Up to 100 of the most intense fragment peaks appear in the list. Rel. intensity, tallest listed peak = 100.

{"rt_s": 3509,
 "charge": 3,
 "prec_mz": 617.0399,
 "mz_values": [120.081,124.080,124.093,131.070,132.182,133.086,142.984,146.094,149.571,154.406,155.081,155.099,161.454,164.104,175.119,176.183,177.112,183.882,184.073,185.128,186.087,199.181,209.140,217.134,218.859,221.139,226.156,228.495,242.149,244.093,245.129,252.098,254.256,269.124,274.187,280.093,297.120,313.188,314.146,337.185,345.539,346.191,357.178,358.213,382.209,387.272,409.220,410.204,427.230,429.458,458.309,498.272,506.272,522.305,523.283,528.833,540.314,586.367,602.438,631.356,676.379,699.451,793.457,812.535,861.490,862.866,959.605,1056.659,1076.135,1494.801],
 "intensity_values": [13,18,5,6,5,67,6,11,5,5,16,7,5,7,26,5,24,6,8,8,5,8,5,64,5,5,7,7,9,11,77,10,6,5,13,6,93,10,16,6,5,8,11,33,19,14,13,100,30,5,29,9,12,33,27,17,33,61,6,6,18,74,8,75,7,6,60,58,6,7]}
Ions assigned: y1 +R at 175.119, y2 +V at 274.187, y3 +L at 387.272, y4 +A at 458.309, y5 +Q at 586.367, y6 +L at 699.451, y7 +L at 812.535, y8 +F at 959.605, y9 +P at 1056.659, y9^2 at 528.833, b1 +(cam)-Q at 186.087, b2 +Q at 314.146, b3 +L at 427.230, b4 +I at 540.314, b7 +PGV at 793.457, b2-NH3 at 297.120, b3-H2O at 409.220, b3-NH3 at 410.204, b4-H2O at 522.305, b4-NH3 at 523.283, b6-H2O at 676.379, internal PG at 155.081, internal AL at 185.128, internal PF-CO at 217.134, internal QL at 242.149, internal PF at 245.129, internal LQA at 313.188, internal PFL at 358.213, internal PGVPF at 498.272, immonium F at 120.081
Proposed sequence: (cam)-QQLIPGVPFLLQALVR
Confidence: tentative, 50%
Other candidates: -
Observed mass: 1848.098 Da

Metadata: Digestion enzyme: trypsin. Measured on Q Exactive.